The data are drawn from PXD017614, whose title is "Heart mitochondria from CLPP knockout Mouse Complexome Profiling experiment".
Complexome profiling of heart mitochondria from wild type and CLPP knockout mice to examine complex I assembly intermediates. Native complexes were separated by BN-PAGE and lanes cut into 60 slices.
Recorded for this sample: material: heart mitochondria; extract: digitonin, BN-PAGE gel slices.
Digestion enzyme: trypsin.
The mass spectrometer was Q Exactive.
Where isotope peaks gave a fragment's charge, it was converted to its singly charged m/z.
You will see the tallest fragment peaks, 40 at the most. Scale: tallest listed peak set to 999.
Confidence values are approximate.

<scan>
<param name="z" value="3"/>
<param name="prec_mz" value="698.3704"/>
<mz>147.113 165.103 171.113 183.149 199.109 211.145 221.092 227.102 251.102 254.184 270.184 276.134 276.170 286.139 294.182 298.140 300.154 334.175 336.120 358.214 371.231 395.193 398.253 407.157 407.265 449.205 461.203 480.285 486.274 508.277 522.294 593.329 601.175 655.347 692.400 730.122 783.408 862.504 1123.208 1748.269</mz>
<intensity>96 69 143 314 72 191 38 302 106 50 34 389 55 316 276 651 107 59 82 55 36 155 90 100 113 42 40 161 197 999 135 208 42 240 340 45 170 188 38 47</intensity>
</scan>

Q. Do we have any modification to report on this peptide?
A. No, none.

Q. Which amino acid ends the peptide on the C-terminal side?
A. Lysine (K)

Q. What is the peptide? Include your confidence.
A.
- PEAPIFQVADYGIVADLFK, almost certain, 99%

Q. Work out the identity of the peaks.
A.
y1	147.113
VA internal	171.113
PI-CO internal	183.149
a2	199.109
PI internal	211.145
YG internal	221.092
b2	227.102
GIV internal	270.184
FQ internal	276.134
y2-H2O	276.170
VAD internal	286.139
y2	294.182
b3	298.140
ADL internal	300.154
YGI internal	334.175
DYG internal	336.120
PIF internal	358.214
b4	395.193
ADYG internal	407.157
y3	407.265
VADY internal	449.205
a5	480.285
PIFQ internal	486.274
b5	508.277
y4	522.294
y5	593.329
b6	655.347
y6	692.400
b7	783.408
y8	862.504

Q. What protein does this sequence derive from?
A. Electron transfer flavoprotein subunit alpha, mitochondrial (Etfa, Q99LC5), residues 303 to 321.

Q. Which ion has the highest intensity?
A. m/z 508.277 is b5: the first 5 residues (PEAPI), charge 1+.